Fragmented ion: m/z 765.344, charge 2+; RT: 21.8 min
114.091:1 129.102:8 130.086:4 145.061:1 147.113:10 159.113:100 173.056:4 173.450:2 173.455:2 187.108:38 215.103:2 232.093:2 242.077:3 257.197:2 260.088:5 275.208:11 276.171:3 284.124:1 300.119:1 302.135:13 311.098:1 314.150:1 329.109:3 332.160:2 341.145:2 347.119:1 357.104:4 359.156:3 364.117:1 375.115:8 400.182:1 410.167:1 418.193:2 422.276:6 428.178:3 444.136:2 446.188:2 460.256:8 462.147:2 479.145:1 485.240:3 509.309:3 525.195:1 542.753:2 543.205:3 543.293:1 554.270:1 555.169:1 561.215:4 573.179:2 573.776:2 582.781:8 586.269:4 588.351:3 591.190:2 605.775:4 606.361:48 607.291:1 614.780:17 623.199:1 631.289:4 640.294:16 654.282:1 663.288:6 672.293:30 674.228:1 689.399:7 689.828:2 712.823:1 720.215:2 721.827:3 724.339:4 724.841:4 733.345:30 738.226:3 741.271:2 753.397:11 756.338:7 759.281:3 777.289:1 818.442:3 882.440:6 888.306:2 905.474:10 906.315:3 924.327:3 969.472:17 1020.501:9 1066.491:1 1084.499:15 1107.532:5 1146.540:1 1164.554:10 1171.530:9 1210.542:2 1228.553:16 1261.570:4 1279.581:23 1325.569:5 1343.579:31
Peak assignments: 147.113: y1, 275.208: y2, 422.276: y3, 509.309: y4, 606.361: y5, 753.397: y6, 882.440: y7, 969.472: y8, 485.240: y8²⁺, 1084.499: y9, 542.753: y9²⁺, 1171.530: y10, 586.269: y10²⁺, 1228.553: y11, 614.780: y11²⁺, 1343.579: y12, 672.293: y12²⁺, 721.827: y13²⁺, 187.108: b2, 302.135: b3, 359.156: b4, 446.188: b5, 561.215: b6, 777.289: b8, 924.327: b9, 129.102: y1-H2O, 130.086: y1-NH3, 257.197: y2-H2O, 588.351: y5-H2O, 689.399: y6-CH4SO, 818.442: y7-CH4SO, 905.474: y8-CH4SO, 1020.501: y9-CH4SO, 1066.491: y9-H2O, 1107.532: y10-CH4SO, 554.270: y10-CH4SO²⁺, 1164.554: y11-CH4SO, 1210.542: y11-H2O, 582.781: y11-CH4SO²⁺, 605.775: y11-H2O²⁺, 1279.581: y12-CH4SO, 1325.569: y12-H2O, 640.294: y12-CH4SO²⁺, 663.288: y12-H2O²⁺, 689.828: y13-CH4SO²⁺, 712.823: y13-H2O²⁺, 284.124: b3-H2O, 341.145: b4-H2O, 428.178: b5-H2O, 543.205: b6-H2O, 759.281: b8-H2O, 906.315: b9-H2O, 159.113: a2, 418.193: a5, 733.345: p-CH4SO²⁺, 756.338: p-H2O²⁺, 145.061: int. GS, 173.056: int. DG, 215.103: int. VD, 242.077: int. DGS-H2O, 260.088: int. DGS, 276.171: int. FK, 314.150: int. PSF-H2O, 332.160: int. PSF, 347.119: int. GSDS, 364.117: int. SEM[Oxidation], 375.115: int. DGSD, 460.256: int. PSFK, 479.145: int. DSEM[Oxidation]
Plausible peptides:
- SVDGSDSEM[Oxidation]PSFKK, 0.99
PTMs: oxidation on M9 | Monoisotopic mass: 1528.6715 Da | Cleavages seen: 13 of 13 | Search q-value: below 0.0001 | Precursor neutral mass: 1528.673 Da

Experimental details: Organisms in this study: Sulfurospirillum multivorans and Sulfurospirillum cavolei NBRC 109482. Sample details: material: cells; extract: crude extract, short SDS gel cleanup. Digestion was done with trypsin. Spectra were recorded on Orbitrap Fusion using HCD fragmentation.